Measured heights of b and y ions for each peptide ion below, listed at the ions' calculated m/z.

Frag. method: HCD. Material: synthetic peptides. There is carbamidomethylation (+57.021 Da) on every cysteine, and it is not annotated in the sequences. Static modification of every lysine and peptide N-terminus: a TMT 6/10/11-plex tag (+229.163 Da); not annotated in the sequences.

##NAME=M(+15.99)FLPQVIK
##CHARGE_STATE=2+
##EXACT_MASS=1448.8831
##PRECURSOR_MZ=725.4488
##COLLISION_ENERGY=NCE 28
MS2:
(376.276 41) <y1>
(377.206 21) <b1>
(407.273 4) <y5^2>
(463.815 2) <y6^2>
(489.360 21) <y2>
(524.274 19) <b2>
(588.428 8) <y3>
(637.358 75) <b3>
(734.411 1) <b4>
(813.540 100) <y5>
(862.469 3) <b5>
(926.624 10) <y6>
(961.538 6) <b6>
(1073.692 11) <y7>
(1074.622 8) <b7>

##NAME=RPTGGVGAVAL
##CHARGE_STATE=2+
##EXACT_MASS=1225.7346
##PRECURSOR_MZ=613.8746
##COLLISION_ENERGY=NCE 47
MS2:
(132.102 33) <y1>
(203.139 22) <y2>
(349.711 15) <b5^2>
(386.271 23) <b1>
(399.245 15) <b6^2>
(427.756 100) <b7^2>
(463.274 43) <b8^2>
(512.809 5) <b9^2>
(641.393 1) <b4>
(698.415 7) <b5>
(797.483 3) <b6>
(854.505 28) <b7>
(925.542 16) <b8>
(1024.610 1) <b9>

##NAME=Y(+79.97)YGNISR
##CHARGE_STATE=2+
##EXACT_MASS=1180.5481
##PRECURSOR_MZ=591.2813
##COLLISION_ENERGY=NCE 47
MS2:
(175.119 100) <y1>
(262.151 32) <y2>
(375.235 12) <y3>
(473.200 64) <b1>
(489.278 8) <y4>
(546.299 11) <y5>
(636.263 32) <b2>
(693.285 26) <b3>
(709.363 13) <y6>
(807.328 56) <b4>
(920.412 2) <b5>